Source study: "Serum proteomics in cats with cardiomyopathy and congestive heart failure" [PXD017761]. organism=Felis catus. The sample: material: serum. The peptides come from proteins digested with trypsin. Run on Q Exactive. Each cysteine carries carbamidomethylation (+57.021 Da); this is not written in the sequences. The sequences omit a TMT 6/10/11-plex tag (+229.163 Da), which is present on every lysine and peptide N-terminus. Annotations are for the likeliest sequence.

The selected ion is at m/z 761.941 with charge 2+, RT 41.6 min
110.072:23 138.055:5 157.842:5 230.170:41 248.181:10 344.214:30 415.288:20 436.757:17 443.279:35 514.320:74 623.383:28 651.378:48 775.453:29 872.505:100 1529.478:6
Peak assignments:
H immonium: 110.07
tag ion: 230.17
b1: 344.21
a2: 415.29
y6²⁺: 436.76
b2: 443.28
b3: 514.32
a4: 623.38
b4: 651.38
y5: 775.45
y6: 872.51
Top hit: NVAHPPSNTK
Conf.: very high
Mods: only the fixed ones
Chemical formula: C61[13C]8H113N17[15N]2O19
Matched intensity: 95%
Bonds covered: 5 of 9
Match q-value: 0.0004
Observed mass: 1521.867 Da
Termini: one end was not made by the enzyme